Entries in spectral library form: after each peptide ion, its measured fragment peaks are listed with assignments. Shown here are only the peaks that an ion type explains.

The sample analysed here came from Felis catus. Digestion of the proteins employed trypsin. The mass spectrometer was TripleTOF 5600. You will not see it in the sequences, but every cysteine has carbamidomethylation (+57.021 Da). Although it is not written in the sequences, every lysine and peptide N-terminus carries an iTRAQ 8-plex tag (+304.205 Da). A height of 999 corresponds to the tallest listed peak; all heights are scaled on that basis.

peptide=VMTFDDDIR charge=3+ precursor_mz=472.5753
104.0526/122 imm M;158.0914/200 y1-NH3;175.1198/523 y1;201.1225/66 internal DI-CO;229.1183/57 internal DI;
235.1090/49 internal FD-CO;263.1048/68 internal FD;271.1815/146 y2-NH3;288.2057/999 y2;305.2115/209 whole tag;
346.0914/78 internal DDD;376.2875/125 a1;386.2048/42 y3-NH3;403.2304/124 y3;404.2801/635 b1;
507.3196/60 a2;518.2584/104 y4;535.3158/100 b2;633.2915/102 y5;780.3527/100 y6;
881.3931/48 y7
Estimated probability: 0.99

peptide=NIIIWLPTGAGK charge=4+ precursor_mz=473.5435
159.0912/291 imm W;171.1129/78 internal PT-CO;181.0960/61 internal PT-H2O;199.1075/44 internal PT;238.1191/72 internal PTG-H2O;
256.1305/55 internal PTG;272.1749/145 internal IW-CO;300.1712/98 internal IW;391.2600/69 a1;413.2548/36 internal IIW;
419.2518/999 b1;451.3179/118 y1;504.3451/186 a2;532.3326/479 b2;579.3715/73 y3;
617.4256/36 a3;636.4096/72 y4;645.4241/238 b3;737.4537/64 y5;758.5191/69 b4;
834.5024/78 y6
Estimated probability: 0.99

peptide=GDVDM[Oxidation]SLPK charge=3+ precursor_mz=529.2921
362.2275/215 b1;451.3150/727 y1;477.2625/999 b2;548.3752/679 y2;576.3391/404 b3;
691.3475/652 b4;838.3854/350 b5;907.4103/431 b6-H2O;925.4262/176 b6
Estimated probability: 0.99